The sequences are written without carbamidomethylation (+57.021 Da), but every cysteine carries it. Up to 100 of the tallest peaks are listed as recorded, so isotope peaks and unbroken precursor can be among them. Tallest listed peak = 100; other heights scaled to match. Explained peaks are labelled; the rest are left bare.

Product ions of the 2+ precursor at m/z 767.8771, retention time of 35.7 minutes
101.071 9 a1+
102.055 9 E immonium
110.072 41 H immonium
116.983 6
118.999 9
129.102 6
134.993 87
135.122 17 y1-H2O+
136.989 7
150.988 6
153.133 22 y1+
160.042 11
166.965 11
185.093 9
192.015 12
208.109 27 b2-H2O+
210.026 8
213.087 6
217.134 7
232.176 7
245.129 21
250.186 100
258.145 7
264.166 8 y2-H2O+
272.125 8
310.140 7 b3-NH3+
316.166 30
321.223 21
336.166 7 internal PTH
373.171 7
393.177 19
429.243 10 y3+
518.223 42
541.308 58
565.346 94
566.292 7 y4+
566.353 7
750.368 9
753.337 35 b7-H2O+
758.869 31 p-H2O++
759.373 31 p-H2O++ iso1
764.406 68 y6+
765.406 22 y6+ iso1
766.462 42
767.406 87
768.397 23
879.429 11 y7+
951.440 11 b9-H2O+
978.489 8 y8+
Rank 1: QPTTEVDPTHFEK(+6)
Est. probability: 0.99
Competing matches: nothing close
Elemental formula: C61[13C]6H101N17O24
Mass error: -0.7 ppm
Explained intensity: 33%
Backbone bonds with an ion: 6 of 12
Protein: Tyrosine-protein kinase JAK1 (Jak1, P52332)
Location: 859-871
Species: Mus musculus
Measured neutral mass: 1533.740 Da
Residues the ladder does not order: Q1-E5, P8-T9, F11-E12

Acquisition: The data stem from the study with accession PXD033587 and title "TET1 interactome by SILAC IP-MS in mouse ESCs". Species: Mus musculus. The sample: material: embryonic stem cells; silac mix: Tet1 FLAG IP (light) vs empty vector IP (heavy). Cleavage enzyme: trypsin. The measurements used LTQ Orbitrap Velos as the mass spectrometer and HCD for fragmentation.